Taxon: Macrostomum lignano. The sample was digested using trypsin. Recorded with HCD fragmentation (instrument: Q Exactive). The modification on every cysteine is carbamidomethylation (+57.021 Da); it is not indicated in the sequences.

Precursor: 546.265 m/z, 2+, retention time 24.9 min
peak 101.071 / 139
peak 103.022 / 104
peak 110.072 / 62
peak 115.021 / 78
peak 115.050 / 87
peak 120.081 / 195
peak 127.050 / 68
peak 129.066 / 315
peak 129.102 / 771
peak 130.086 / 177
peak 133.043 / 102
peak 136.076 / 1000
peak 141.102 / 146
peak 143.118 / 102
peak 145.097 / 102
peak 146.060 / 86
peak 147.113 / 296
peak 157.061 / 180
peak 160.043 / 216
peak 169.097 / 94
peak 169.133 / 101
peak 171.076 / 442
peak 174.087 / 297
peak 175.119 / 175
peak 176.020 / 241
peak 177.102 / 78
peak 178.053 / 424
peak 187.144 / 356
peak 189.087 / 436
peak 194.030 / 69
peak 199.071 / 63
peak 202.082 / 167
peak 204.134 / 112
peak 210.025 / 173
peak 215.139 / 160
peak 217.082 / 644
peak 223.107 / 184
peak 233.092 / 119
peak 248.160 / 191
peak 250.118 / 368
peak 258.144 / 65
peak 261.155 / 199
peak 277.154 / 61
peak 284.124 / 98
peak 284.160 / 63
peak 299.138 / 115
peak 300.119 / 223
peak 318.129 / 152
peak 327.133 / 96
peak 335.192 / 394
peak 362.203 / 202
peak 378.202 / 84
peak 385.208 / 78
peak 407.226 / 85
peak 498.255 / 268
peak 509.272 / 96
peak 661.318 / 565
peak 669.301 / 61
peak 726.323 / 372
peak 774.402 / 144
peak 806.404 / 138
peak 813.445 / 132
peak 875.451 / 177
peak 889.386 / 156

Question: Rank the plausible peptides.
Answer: TDTIYYSTK 0.99

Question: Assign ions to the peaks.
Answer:
ion	m/z
imm(Y)	136.076
y1-H2O	129.102
b2	217.082
y5	661.318
a2	189.087
y3	335.192
y1	147.113
y4	498.255
b3-H2O	300.119
y2	248.160
y1-NH3	130.086
y7	875.451
b3	318.129
y6	774.402
int TIY	378.202
b2-H2O	199.071
Apparently also in the isolation window: NSYGCFTGGK/2 at m/z 545.73, with b2 202.082, y2 204.134, y3 261.155, y4 362.203, y5 509.272, y6 669.301, y7 726.323, y8 889.386